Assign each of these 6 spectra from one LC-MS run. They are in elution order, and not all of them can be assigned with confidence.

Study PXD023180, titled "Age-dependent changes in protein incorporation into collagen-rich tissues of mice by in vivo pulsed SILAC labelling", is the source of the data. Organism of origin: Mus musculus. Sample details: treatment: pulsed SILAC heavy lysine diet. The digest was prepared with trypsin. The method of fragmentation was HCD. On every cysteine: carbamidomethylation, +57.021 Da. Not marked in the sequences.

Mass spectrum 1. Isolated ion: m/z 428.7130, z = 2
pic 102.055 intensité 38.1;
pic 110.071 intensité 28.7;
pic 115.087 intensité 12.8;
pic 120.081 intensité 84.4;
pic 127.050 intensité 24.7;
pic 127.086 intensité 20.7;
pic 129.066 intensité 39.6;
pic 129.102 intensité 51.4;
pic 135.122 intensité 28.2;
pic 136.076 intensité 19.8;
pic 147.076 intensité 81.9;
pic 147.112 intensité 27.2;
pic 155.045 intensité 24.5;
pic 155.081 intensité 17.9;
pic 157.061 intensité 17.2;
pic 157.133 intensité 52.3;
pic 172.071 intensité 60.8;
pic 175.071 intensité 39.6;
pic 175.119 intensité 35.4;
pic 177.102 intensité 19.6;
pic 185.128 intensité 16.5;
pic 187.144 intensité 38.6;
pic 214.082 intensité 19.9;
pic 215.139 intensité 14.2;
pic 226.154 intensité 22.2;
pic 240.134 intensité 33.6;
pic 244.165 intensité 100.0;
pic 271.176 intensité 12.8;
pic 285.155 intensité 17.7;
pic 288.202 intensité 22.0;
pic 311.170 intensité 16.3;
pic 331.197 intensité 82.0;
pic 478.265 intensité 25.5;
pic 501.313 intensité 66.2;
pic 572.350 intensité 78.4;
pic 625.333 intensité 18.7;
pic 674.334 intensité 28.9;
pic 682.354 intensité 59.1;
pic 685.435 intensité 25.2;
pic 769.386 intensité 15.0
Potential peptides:
1) SSGFFSPK [99%]
Chemical formula: C40H57N9O12; Cleavages seen: 7 of 7; Peptide ends: one end was not made by the enzyme
Explained peaks: 120.081 is imm. F | 129.102 is y1-H2O | 147.076 is a2 | 147.112 is y1 | 157.061 is b2-H2O | 175.071 is b2 | 214.082 is b3-H2O | 226.154 is y2-H2O | 244.165 is y2 | 331.197 is y3 | 478.265 is y4 | 625.333 is y5 | 682.354 is y6 | 769.386 is y7

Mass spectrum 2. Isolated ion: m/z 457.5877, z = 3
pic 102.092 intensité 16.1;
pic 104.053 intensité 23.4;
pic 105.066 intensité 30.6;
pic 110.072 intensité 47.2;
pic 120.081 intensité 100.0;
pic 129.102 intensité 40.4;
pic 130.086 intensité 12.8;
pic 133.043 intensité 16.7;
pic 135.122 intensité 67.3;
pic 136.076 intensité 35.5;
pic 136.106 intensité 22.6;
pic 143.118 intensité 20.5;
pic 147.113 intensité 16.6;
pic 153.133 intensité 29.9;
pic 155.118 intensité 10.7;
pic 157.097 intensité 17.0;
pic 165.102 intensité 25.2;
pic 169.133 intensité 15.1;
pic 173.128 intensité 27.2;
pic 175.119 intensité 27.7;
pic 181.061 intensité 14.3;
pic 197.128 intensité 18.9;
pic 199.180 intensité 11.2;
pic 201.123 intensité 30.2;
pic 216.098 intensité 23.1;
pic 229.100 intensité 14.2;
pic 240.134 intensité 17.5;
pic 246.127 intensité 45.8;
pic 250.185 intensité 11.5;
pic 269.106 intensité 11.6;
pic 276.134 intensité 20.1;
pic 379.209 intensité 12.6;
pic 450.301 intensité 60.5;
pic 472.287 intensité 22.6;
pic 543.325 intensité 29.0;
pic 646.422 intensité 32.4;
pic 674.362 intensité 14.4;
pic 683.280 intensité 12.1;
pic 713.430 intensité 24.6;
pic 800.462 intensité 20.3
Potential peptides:
1) SQLQHMPVPSIK(+6.02) [60%]
Explained peaks: 104.053 is imm. M | 110.072 is imm. H | 135.122 is y1-H2O | 136.106 is y1-NH3 | 153.133 is y1 | 216.098 is b2 | 379.209 is int. LQH | 450.301 is y4 | 646.422 is y6

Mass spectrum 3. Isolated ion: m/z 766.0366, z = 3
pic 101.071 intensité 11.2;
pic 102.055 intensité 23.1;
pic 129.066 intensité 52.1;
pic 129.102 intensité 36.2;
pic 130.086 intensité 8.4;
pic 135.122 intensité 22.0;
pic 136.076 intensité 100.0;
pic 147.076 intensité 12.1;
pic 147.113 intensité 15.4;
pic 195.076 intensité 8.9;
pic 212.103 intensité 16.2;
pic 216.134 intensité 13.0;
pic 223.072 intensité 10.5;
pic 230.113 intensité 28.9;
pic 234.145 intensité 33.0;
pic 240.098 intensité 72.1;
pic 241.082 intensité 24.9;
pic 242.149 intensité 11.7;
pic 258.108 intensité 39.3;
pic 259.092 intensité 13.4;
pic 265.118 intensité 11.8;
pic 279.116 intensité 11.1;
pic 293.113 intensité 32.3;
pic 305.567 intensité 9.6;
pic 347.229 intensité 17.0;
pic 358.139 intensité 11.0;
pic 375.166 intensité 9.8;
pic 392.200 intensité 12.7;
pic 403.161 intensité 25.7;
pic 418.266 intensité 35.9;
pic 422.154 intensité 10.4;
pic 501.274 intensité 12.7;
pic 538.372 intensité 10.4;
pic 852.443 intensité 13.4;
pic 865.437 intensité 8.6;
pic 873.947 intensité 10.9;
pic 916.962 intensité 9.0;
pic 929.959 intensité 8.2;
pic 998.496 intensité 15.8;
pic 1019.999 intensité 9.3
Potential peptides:
1) EQYEEEQESKAELQR(+0.98)ALSK [40%]
Explained peaks: 101.071 is imm. Q | 102.055 is a1 | 129.102 is y1-H2O | 130.086 is y1-NH3 | 136.076 is imm. Y | 147.113 is y1 | 216.134 is y2-H2O | 230.113 is a2 | 234.145 is y2 | 240.098 is b2-H2O | 241.082 is b2-NH3 | 242.149 is int. LQ | 258.108 is b2 | 259.092 is int. EE | 265.118 is int. YE-CO | 293.113 is int. YE | 347.229 is y3 | 403.161 is b3-H2O | 418.266 is y4 | 422.154 is int. YEE | 865.437 is y15-NH3 2+ | 873.947 is y15 2+ | 929.959 is y16-NH3 2+ | 1019.999 is y17 2+

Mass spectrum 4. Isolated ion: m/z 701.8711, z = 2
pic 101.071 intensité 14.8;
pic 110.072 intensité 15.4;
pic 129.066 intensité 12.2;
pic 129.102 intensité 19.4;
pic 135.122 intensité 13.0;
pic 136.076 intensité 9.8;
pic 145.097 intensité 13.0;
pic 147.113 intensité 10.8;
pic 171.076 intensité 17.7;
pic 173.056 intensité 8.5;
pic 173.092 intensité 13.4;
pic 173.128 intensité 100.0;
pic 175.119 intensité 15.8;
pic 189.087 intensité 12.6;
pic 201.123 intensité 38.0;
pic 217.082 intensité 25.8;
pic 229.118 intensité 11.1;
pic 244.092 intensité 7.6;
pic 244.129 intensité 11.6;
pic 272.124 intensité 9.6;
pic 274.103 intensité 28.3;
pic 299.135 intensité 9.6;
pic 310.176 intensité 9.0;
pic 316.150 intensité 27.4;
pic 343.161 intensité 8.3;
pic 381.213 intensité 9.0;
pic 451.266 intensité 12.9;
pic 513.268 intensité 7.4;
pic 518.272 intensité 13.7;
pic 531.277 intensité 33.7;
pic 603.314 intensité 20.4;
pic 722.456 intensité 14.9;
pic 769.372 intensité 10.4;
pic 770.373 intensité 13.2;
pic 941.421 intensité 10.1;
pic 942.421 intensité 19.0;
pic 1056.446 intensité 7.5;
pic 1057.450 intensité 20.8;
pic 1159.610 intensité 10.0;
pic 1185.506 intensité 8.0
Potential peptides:
1) TVDLDR(+0.98)ALHAYK [85%]
Chemical formula: C62H99N17O20; Cleavages seen: 6 of 11
Explained peaks: 110.072 is imm. H | 129.102 is y1-H2O | 136.076 is imm. Y | 147.113 is y1 | 173.128 is a2 | 201.123 is b2 | 310.176 is y2 | 316.150 is b3 | 381.213 is y3 | 518.272 is y4

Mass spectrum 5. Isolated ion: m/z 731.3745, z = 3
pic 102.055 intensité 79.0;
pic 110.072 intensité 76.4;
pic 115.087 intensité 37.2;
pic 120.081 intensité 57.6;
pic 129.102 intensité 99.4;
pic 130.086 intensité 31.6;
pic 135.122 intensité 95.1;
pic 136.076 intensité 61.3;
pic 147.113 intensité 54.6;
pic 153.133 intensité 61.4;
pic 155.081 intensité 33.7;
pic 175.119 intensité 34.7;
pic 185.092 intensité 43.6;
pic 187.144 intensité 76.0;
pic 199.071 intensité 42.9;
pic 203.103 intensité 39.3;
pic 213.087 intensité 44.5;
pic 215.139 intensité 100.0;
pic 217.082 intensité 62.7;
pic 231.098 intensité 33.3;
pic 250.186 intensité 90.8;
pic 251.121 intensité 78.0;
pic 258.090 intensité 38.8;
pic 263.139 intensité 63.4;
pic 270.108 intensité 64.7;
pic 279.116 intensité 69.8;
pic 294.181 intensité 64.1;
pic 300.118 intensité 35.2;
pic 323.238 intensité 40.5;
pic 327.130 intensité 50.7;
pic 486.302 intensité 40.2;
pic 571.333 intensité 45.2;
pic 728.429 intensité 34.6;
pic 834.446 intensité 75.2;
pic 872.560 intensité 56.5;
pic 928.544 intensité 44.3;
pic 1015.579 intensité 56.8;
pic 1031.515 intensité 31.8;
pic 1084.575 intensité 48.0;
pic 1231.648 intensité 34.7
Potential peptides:
1) PSDLRQHERTHSAERPFK isolated at M+1 [85%]
Chemical formula: C93H147N33O29; Cleavages seen: 5 of 17
Explained peaks: 102.055 is imm. E | 110.072 is imm. H | 120.081 is imm. F | 129.102 is y1-H2O | 130.086 is y1-NH3 | 147.113 is y1 | 185.092 is b2 | 294.181 is y2 | 300.118 is b3 | 834.446 is y7

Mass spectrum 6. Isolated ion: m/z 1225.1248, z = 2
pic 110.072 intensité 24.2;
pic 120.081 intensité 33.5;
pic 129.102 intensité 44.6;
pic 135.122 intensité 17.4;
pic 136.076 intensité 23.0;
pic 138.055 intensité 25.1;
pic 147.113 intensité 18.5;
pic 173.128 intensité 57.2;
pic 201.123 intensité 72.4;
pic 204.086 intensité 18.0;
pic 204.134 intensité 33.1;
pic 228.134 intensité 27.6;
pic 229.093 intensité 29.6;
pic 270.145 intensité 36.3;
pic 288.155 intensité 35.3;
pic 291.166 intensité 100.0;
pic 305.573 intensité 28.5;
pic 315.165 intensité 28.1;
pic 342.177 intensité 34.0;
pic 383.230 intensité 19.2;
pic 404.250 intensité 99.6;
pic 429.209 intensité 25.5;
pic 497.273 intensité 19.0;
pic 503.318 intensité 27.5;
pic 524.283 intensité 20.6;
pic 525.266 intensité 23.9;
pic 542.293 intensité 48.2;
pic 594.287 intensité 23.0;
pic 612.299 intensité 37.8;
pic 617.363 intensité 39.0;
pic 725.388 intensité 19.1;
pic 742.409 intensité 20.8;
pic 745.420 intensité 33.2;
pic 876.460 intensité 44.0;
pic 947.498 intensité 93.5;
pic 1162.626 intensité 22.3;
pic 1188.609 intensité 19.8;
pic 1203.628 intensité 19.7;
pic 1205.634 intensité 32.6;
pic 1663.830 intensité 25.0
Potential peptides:
1) TVSLNNLSADEVTRAMQ(+0.98)NVLSGK isolated at M+1 [75%]
2) TVSLNNLSADEVTRAMQN(+0.98)VLSGK isolated at M+1 [5%]
Explained peaks (best match): 129.102 is y1-H2O | 147.113 is y1 | 173.128 is a2 | 201.123 is b2 | 204.134 is y2 | 228.134 is int. LN | 229.093 is int. NN | 270.145 is b3-H2O | 288.155 is b3 | 291.166 is y3 | 315.165 is int. SLN | 342.177 is int. LNN | 383.230 is b4-H2O | 404.250 is y4 | 429.209 is int. SLNN | 497.273 is b5-H2O | 503.318 is y5 | 612.299 is b6-NH3 | 617.363 is y6 | 725.388 is b7-NH3 | 742.409 is b7 | 1188.609 is y11-NH3 | 1205.634 is y11